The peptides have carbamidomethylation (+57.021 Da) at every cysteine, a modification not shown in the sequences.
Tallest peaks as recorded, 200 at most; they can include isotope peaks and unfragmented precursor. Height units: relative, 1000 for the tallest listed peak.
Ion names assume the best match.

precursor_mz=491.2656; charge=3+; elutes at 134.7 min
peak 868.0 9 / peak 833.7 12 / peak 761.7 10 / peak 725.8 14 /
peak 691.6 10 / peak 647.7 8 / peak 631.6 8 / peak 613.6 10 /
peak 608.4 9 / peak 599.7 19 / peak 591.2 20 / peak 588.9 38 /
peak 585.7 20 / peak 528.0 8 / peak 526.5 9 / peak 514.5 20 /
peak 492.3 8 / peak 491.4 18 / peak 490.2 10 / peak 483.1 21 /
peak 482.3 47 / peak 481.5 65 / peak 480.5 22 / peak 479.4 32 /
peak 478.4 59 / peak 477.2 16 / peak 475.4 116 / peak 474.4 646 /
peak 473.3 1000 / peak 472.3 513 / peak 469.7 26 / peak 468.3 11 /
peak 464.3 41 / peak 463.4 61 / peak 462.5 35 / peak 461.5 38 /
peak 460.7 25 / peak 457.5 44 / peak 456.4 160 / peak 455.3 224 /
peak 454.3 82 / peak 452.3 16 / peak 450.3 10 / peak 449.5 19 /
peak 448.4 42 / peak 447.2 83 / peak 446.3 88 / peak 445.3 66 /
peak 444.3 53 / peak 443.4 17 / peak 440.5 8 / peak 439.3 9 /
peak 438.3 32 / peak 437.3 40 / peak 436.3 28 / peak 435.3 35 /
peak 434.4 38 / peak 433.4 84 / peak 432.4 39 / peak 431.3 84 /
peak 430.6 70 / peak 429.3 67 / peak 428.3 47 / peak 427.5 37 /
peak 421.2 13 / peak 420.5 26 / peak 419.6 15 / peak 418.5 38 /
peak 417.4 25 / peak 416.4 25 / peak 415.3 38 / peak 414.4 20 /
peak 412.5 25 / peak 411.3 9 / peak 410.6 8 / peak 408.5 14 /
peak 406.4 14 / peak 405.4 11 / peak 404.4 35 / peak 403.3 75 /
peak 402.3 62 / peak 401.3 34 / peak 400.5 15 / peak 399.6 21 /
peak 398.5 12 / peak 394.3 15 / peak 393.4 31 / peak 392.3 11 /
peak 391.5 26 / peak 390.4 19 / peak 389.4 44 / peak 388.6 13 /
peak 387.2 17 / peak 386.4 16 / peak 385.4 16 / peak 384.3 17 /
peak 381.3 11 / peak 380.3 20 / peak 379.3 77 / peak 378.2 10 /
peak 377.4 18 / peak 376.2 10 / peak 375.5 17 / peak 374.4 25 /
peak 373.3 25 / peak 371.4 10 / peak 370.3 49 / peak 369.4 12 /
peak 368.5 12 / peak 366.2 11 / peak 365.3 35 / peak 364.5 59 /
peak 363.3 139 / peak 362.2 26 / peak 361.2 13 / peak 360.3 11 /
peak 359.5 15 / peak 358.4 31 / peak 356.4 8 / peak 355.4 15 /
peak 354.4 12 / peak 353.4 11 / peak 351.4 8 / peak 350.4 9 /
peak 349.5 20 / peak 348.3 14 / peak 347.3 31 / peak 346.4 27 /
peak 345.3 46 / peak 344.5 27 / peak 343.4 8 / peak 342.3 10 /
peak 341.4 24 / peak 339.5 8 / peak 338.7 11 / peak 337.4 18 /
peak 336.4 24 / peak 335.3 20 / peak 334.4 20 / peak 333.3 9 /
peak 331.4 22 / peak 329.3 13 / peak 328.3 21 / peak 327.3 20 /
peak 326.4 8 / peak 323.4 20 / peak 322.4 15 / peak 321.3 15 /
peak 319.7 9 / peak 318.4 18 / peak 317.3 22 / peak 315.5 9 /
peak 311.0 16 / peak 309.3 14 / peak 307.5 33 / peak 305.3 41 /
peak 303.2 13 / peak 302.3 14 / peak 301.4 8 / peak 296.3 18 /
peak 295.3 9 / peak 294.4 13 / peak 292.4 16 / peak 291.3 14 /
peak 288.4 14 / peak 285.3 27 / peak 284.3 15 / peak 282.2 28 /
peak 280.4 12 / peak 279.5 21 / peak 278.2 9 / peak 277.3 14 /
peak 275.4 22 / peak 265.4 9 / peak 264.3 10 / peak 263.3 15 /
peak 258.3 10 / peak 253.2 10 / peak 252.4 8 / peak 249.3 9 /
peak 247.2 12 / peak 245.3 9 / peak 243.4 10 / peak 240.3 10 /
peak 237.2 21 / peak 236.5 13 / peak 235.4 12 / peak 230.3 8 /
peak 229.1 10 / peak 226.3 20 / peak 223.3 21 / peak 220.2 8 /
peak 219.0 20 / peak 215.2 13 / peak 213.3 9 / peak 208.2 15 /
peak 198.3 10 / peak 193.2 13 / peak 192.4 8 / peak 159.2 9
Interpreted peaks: none
Possible sequences: unidentified
Measured neutral mass: 1470.775 Da

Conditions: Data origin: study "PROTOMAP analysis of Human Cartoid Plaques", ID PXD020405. This sample is of Homo sapiens origin. Recorded for this sample: material: carotid atherosclerotic plaque tissue; clinical group: carotid atherosclerosis; method: SDS-PAGE in-gel tryptic digest, label-free LC-MS/MS; fraction: gel band 12. enzyme=trypsin. Ion dissociation was performed by CID. Expect fragment mass errors of up to 0.5 m/z.